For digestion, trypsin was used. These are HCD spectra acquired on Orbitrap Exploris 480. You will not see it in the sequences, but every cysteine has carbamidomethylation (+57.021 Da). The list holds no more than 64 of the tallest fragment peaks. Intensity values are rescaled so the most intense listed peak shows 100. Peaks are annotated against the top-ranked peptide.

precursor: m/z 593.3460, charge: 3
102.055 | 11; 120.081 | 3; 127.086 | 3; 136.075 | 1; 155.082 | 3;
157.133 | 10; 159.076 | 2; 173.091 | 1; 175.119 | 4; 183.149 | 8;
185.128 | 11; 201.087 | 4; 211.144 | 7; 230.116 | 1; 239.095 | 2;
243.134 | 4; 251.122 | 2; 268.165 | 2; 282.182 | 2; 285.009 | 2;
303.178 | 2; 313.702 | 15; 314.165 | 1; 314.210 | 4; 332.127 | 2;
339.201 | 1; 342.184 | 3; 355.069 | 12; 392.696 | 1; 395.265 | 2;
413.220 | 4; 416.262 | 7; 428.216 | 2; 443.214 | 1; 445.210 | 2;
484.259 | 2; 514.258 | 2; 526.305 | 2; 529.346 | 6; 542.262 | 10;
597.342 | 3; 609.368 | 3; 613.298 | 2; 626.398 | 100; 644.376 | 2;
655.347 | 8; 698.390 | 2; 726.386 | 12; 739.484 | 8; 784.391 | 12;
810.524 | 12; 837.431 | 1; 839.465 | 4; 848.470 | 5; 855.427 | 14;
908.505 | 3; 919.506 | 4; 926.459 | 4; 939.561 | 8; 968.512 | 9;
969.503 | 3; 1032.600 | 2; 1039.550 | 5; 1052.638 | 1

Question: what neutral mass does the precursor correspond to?
Mass (neutral) 1777.016 Da, computed as (m/z − 1.00728) × 3.

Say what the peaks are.
y(5) at 626.398, y(5)^2+ at 313.702, y(7) at 810.524, b(7) at 726.386, b(2) at 185.128, imm E at 102.055, a(2) at 157.133, internal-PIMAE at 542.262, b(9) at 968.512, y(6) at 739.484, internal-PIMAEI at 655.347, internal-PI-CO at 183.149, y(8) at 939.561, y(3) at 416.262, internal-PI at 211.144, y(4) at 529.346, b(10) at 1039.550, b(8) at 839.465, internal-AE at 201.087, internal-APIM at 413.220, y(1) at 175.119, internal-EI at 243.134, b(6) at 597.342, internal-PIM at 342.184, y(5)-NH3 at 609.368, y(2) at 303.178, internal-MAE at 332.127, b(5) at 526.305, b(4) at 395.265, internal-IMAE at 445.210, b(3) at 282.182, a(7) at 698.390, internal-AEIE at 443.214, y(9) at 1052.638, internal-AE-CO at 173.091

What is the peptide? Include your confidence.
IAPIMAEIEALPLLQR
Match confidence: secure, 99%

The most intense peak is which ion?
For m/z 626.398, the assignment is y(5): the last 5 residues (PLLQR), charge 1+.

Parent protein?
Aminopyrimidine aminohydrolase (RL0255, Q1MMQ7, Rhizobium johnstonii), residues 23 to 38; the same sequence is also encoded elsewhere (other genes: 5).